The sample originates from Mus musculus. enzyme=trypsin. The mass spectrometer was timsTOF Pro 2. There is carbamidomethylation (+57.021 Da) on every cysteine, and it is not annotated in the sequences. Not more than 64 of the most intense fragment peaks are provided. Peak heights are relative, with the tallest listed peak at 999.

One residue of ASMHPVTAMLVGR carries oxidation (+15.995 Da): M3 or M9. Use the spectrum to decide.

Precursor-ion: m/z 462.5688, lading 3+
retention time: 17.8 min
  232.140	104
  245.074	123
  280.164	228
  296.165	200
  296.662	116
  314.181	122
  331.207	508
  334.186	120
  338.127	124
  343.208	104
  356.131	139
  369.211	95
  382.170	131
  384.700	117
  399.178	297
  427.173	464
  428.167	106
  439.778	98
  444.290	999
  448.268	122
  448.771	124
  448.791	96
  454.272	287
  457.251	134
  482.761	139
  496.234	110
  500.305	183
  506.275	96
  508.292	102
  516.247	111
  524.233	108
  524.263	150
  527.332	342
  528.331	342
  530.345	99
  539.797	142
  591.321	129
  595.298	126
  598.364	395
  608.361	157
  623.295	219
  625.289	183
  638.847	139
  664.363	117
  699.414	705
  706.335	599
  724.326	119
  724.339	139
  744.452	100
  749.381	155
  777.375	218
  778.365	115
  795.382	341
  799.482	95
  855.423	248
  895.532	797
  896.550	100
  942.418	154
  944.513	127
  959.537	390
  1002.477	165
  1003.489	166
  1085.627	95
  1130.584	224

The site is M9, that is, ASMHPVTAM[+15.9949]LVGR. Modification at M9 explains b4 at 427.173, b8 at 795.382 and y9 at 959.537; modification at M3 does not.

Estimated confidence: high
Labelled peaks: y2 at 232.140, y3 at 331.207, y4 at 444.290, y5 at 591.321, y5^2 at 296.165, y9 at 959.537, b4 at 427.173, b5 at 524.233, b6 at 623.295, b7 at 724.339, b8 at 795.382, b9 at 942.418, y3-NH3 at 314.181, y6-CH4SO at 598.364, y7-CH4SO at 699.414, y9-CH4SO at 895.532, y10-H2O^2 at 539.797, b7-H2O at 706.335, b8-H2O at 777.375, a4 at 399.178, a5 at 496.234, a6 at 595.298, int. HPV at 334.186, int. PVTA at 369.211, int. PVTAM[+15.9949] at 516.247